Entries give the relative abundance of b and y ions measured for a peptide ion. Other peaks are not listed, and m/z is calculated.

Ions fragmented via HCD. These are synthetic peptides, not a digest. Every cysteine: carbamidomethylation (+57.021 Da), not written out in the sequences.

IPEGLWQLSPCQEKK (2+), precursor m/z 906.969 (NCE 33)
> 147.113|0.25 = y1
> 211.144|0.12 = b2
> 275.208|0.09 = y2
> 340.187|0.06 = b3
> 397.208|0.52 = b4
> 404.250|0.10 = y3
> 510.292|0.21 = b5
> 696.372|0.07 = b6
> 737.380|0.11 = y12 2+
> 789.392|1.00 = y6
> 824.430|0.25 = b7
> 850.427|0.58 = y14 2+
> 876.424|0.85 = y7
> 989.508|0.50 = y8
> 1117.567|0.36 = y9
> 1303.646|0.58 = y10
> 1473.752|0.12 = y12

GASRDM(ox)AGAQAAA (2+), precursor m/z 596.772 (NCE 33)
> 161.092|0.45 = y2
> 232.129|0.21 = y3
> 417.182|0.51 = b9 2+
> 481.211|1.00 = b10 2+
> 516.730|0.78 = b11 2+
> 705.298|0.26 = b7
> 762.320|0.34 = b8
> 833.357|0.89 = b9
> 961.416|0.47 = b10
> 1032.453|0.29 = b11

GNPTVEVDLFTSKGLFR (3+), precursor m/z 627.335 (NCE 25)
> 172.072|0.18 = b2
> 370.172|0.03 = b4
> 404.737|0.01 = y7 2+
> 469.241|0.01 = b5
> 478.272|0.02 = y8 2+
> 492.293|0.04 = y4
> 534.814|0.10 = y9 2+
> 592.327|0.07 = y10 2+
> 641.861|0.15 = y11 2+
> 706.383|0.82 = y12 2+
> 755.917|0.51 = y13 2+
> 806.441|0.35 = y14 2+
> 808.468|0.08 = y7
> 854.967|1.00 = y15 2+
> 955.536|0.03 = y8
> 1183.647|0.03 = y10

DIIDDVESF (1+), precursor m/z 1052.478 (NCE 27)
> 229.118|0.59 = b2
> 253.118|0.10 = y2
> 342.202|0.37 = b3
> 457.229|0.23 = b4
> 572.256|1.00 = b5
> 671.325|0.54 = b6
> 800.367|0.18 = b7
> 887.399|0.10 = b8

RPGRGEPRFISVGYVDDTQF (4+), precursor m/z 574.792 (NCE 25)
> 166.086|0.51 = y1
> 294.145|0.06 = y2
> 327.178|0.04 = b6 2+
> 524.951|0.25 = b14 3+
> 557.974|0.38 = b15 3+
> 596.316|0.44 = b16 3+
> 634.659|1.00 = b17 3+
> 653.348|0.04 = b6
> 662.662|0.26 = y17 3+
> 668.341|0.45 = b18 3+
> 711.027|0.38 = b19 3+

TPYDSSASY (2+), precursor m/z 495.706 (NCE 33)
> 182.081|1.00 = y1
> 199.108|0.08 = b2
> 269.113|0.42 = y2
> 362.171|0.05 = b3
> 477.198|0.15 = b4
> 564.230|0.08 = b5
> 651.262|0.06 = b6
> 722.299|0.05 = b7
> 809.331|0.06 = b8

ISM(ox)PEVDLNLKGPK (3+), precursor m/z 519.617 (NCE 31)
> 147.113|0.02 = y1
> 201.123|0.07 = b2
> 244.166|0.03 = y2
> 271.687|0.01 = y5 2+
> 301.187|0.12 = y3
> 328.708|0.01 = y6 2+
> 348.159|0.02 = b3
> 385.250|0.06 = y7 2+
> 429.282|0.05 = y4
> 442.764|0.03 = y8 2+
> 445.212|0.01 = b4
> 492.298|0.05 = y9 2+
> 542.366|0.05 = y5
> 556.819|0.05 = y10 2+
> 574.254|0.01 = b5
> 605.346|1.00 = y11 2+
> 656.409|0.10 = y6
> 673.323|0.01 = b6
> 678.863|0.09 = y12 2+
> 722.379|0.06 = y13 2+
> 769.493|0.08 = y7
> 788.349|0.01 = b7
> 884.520|0.16 = y8
> 983.588|0.19 = y9
> 1112.631|0.06 = y10
> 1209.684|0.17 = y11